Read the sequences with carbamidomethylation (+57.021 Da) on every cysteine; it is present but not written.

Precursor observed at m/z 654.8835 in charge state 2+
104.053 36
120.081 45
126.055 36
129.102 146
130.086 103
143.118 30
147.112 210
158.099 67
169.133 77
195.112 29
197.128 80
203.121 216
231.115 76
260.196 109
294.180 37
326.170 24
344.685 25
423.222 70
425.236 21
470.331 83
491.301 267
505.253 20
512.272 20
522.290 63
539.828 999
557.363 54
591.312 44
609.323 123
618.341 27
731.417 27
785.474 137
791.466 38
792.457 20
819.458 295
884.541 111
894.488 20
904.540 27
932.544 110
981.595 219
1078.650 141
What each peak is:
- 147.112: y1
- 260.196: y2
- 470.331: y4
- 557.363: y5
- 785.474: y7
- 884.541: y8
- 981.595: y9
- 491.301: y9(2+)
- 1078.650: y10
- 539.828: y10(2+)
- 231.115: b2
- 129.102: y1-18
- 130.086: y1-17
- 203.121: a2
- 169.133: internal VP-28
- 195.112: internal PP
- 197.128: internal VP
- 294.180: internal VPP
- 326.170: internal PVE
- 423.222: internal PPVE
- 425.236: internal PVEV
- 512.272: internal PVEVS
- 522.290: internal PPVEV
- 609.323: internal PPVEVS
- 104.053: imm(M)
Candidate sequences:
- MVPPVEVSPLIK (prob. 0.99)
Modifications: none
Elemental formula: C61H105N13O16S
Explained intensity: 81%
Bonds covered: 8 of 11
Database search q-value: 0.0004
Apparently also in the isolation window: AVENYLIQMAR, charge 2, m/z 654.34; its peaks: y4 505.253, y5 618.341, y6 731.417, y7 894.488

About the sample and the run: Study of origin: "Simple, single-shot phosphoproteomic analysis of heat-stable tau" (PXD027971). The study's record names Macaca mulatta and Rattus norvegicus. Recorded for this sample: material: dorsolateral prefrontal cortex; time: 25.3 years of age; age group: aged; extract: heat-stable fraction, total lysate (unenriched). The peptides come from proteins digested with trypsin. Spectra from Q Exactive.